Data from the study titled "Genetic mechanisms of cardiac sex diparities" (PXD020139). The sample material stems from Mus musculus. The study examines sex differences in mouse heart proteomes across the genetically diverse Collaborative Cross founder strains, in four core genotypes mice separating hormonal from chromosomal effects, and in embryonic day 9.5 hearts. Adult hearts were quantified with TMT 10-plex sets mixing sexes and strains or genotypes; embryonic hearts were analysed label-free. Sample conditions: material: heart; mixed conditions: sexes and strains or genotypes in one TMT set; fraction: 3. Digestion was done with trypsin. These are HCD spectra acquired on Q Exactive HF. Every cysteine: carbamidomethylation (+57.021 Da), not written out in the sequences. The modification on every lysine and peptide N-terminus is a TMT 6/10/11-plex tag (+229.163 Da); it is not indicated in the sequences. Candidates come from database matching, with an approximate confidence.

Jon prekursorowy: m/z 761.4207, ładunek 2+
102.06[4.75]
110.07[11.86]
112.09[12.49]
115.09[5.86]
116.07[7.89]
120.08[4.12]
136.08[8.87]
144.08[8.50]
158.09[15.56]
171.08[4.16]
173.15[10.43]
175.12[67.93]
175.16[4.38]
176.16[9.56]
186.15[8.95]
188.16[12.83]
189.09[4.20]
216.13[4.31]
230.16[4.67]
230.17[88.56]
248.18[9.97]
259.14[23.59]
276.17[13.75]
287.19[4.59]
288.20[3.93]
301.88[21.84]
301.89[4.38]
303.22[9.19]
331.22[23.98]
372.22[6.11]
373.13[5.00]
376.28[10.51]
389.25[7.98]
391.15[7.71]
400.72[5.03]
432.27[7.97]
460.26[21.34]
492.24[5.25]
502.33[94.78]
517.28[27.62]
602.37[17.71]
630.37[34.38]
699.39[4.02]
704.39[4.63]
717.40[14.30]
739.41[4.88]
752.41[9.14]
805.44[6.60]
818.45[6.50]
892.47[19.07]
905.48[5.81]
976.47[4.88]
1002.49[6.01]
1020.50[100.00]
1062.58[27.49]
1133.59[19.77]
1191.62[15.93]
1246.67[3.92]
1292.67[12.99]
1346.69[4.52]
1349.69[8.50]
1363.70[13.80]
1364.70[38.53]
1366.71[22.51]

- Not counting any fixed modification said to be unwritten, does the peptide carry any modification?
  No.

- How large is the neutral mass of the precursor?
  It comes to 1520.827 Da, via (m/z − 1.00728) × 2.

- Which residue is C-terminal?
  R, arginine.

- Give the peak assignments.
  175.12 y1
276.17 y2
389.25 y3
502.33 y4
704.39 y6
805.44 y7
892.47 y8
1062.58 y10
1191.62 y11
331.22 b1
460.26 b2
517.28 b3
630.37 b4
717.40 b5
818.45 b6
905.48 b7
1020.50 b8
1133.59 b9
1246.67 b10
158.09 y1-NH3
259.14 y2-NH3
372.22 y3-NH3
699.39 b5-H2O
1002.49 b8-H2O
303.22 a1
432.27 a2
602.37 a4
752.41 prec-H2O++
171.08 int(ST-H2O)
189.09 int(ST)
391.15 int(STSD)
102.06 imm(E)
112.09 imm(R-NH3)
230.17 whole tag

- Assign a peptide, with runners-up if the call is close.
  TEGISTSDIITR (99%)

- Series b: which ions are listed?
  b1, b2, b3, b4, b5, b6, b7, b8, b9 and b10.